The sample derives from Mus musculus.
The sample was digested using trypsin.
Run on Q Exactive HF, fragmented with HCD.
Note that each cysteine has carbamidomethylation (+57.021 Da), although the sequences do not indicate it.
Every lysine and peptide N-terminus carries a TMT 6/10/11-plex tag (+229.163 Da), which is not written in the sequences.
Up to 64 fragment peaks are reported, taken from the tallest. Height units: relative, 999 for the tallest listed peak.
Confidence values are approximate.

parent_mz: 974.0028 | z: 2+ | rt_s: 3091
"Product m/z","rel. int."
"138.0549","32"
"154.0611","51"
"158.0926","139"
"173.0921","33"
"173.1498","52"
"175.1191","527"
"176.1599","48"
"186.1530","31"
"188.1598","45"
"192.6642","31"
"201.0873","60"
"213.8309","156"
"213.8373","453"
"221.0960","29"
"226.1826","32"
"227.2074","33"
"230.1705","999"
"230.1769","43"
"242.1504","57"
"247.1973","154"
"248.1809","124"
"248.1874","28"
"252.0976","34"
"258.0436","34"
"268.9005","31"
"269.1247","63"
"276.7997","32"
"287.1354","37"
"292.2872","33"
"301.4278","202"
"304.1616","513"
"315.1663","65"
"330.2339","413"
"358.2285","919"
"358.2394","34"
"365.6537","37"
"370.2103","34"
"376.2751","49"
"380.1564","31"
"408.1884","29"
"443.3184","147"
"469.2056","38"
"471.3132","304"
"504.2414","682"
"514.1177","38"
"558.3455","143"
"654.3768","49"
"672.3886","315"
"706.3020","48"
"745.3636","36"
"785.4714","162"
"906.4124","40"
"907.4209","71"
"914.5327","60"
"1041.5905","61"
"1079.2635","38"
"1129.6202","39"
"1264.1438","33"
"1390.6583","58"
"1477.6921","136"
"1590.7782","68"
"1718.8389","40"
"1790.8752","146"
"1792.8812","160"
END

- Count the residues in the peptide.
  The peptide has 15 residues.

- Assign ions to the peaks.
  y1 +R at 175.12, y2 +Q(+0.98) at 304.16, y4 +AE at 504.24, y6 +SD at 706.30, y8 +SI at 906.41, b1 +Q at 358.23, b2 +I at 471.31, b3 +S at 558.35, b4 +N at 672.39, b5 +L at 785.47, b7 +QQ at 1041.59, y1-NH3 at 158.09, y2-NH3 at 287.14, b4-H2O at 654.38, a1 at 330.23, a2 at 443.32, int AE-CO at 173.09, int AE at 201.09, int LQ at 242.15, int ISN at 315.17, int LQQ at 370.21, cleaved tag at 230.17

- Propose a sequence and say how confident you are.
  {"QISNLQQSISDAEQ(+0.98)R": "secure"}

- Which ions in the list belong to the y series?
  y1, y2, y4, y6 and y8.

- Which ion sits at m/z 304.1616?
  The signal at m/z 304.1616 is annotated y2: the last 2 residues (QR), charge 1+.